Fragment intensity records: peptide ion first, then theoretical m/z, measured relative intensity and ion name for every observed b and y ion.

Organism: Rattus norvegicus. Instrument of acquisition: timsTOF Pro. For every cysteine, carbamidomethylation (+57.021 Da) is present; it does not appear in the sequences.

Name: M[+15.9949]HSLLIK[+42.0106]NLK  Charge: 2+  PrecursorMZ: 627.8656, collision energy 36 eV
(260.20 | 54) "y2"
(285.10 | 44) "b2"
(372.13 | 39) "b3"
(374.24 | 58) "y3"
(485.22 | 30) "b4"
(544.35 | 73) "y4"
(598.30 | 47) "b5"
(657.43 | 100) "y5"
(711.39 | 52) "b6"
(770.51 | 38) "y6"
(881.49 | 21) "b7"
(883.60 | 26) "y7"
(970.63 | 71) "y8"
(995.53 | 14) "b8"
(1107.69 | 16) "y9"
(1108.62 | 39) "b9"

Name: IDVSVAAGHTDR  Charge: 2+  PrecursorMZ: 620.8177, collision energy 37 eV
(229.12 | 78) "b2"
(328.19 | 53) "b3"
(415.22 | 52) "b4"
(528.25 | 46) "y4"
(585.27 | 61) "y5"
(656.31 | 98) "y6"
(727.35 | 100) "y7"
(826.42 | 75) "y8"
(913.45 | 77) "y9"
(1012.52 | 31) "y10"
(1127.54 | 30) "y11"

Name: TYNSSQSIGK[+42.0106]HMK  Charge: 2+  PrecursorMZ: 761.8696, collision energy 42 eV
(265.12 | 100) "b2"
(278.15 | 93) "y2"
(379.16 | 93) "b3"
(415.21 | 39) "y3"
(466.19 | 42) "b4"
(553.23 | 54) "b5"
(585.32 | 64) "y4"
(642.34 | 83) "y5"
(755.42 | 71) "y6"
(768.32 | 33) "b7"
(842.46 | 83) "y7"
(938.42 | 61) "b9"
(970.51 | 61) "y8"
(1057.55 | 24) "y9"
(1108.53 | 7) "b10"
(1144.58 | 66) "y10"
(1245.59 | 46) "b11"
(1258.62 | 19) "y11"

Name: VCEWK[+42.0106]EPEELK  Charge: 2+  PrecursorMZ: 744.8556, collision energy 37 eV
(260.11 | 69) "b2"
(260.20 | 40) "y2"
(389.15 | 71) "b3"
(389.24 | 20) "y3"
(518.28 | 27) "y4"
(575.23 | 34) "b4"
(615.33 | 100) "y5"
(744.38 | 100) "y6"
(745.33 | 43) "b5"
(874.38 | 45) "b6"
(914.48 | 60) "y7"
(971.43 | 48) "b7"
(1100.47 | 10) "b8"
(1100.56 | 35) "y8"
(1229.51 | 21) "b9"
(1229.60 | 31) "y9"
(1342.60 | 27) "b10"
(1389.64 | 31) "y10"

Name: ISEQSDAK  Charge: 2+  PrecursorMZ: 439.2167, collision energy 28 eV
(333.18 | 18) "y3"
(420.21 | 14) "y4"
(548.27 | 12) "y5"
(660.28 | 12) "b6"
(677.31 | 21) "y6"
(764.34 | 100) "y7"

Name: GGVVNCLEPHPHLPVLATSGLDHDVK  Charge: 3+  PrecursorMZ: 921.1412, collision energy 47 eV
(313.19 | 38) "b4"
(427.23 | 60) "b5"
(486.24 | 75) "y9^2"
(498.27 | 54) "y4"
(587.26 | 39) "b6"
(676.36 | 52) "y13^2"
(754.38 | 100) "b14^2"
(783.40 | 65) "y7"
(849.96 | 58) "y16^2"
(870.43 | 10) "y8"
(895.97 | 52) "b17^2"
(918.49 | 70) "y17^2"
(926.44 | 40) "b9"
(946.50 | 52) "b18^2"
(967.02 | 60) "y18^2"
(971.48 | 24) "y9"
(990.01 | 90) "b19^2"
(1063.50 | 30) "b10"
(1155.60 | 37) "y11"
(1160.55 | 19) "b11"
(1168.10 | 54) "y21^2"
(1225.12 | 90) "y22^2"
(1507.75 | 30) "b14"

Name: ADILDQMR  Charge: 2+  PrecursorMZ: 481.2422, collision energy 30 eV
(300.16 | 11) "b3"
(306.16 | 5) "y2"
(434.22 | 18) "y3"
(528.27 | 4) "b5"
(549.24 | 47) "y4"
(656.33 | 7) "b6"
(662.33 | 100) "y5"
(775.41 | 25) "y6"
(890.44 | 13) "y7"

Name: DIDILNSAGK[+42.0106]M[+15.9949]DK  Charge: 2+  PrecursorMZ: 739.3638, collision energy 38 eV
(229.12 | 15) "b2"
(344.15 | 100) "b3"
(409.18 | 31) "y3"
(457.23 | 29) "b4"
(570.31 | 12) "b5"
(579.28 | 11) "y4"
(636.30 | 44) "y5"
(684.36 | 19) "b6"
(707.34 | 27) "y6"
(771.39 | 5) "b7"
(794.37 | 56) "y7"
(842.43 | 5) "b8"
(908.41 | 76) "y8"
(1021.50 | 61) "y9"
(1069.55 | 14) "b10"
(1134.58 | 18) "y10"
(1249.61 | 9) "y11"

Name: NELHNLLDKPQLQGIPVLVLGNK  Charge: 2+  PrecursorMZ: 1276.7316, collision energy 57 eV
(431.26 | 72) "y4"
(494.24 | 100) "b4"
(530.33 | 64) "y5"
(608.28 | 54) "b5"
(643.41 | 55) "y6"
(834.45 | 49) "b7"
(839.53 | 33) "y8"
(1009.64 | 64) "y10"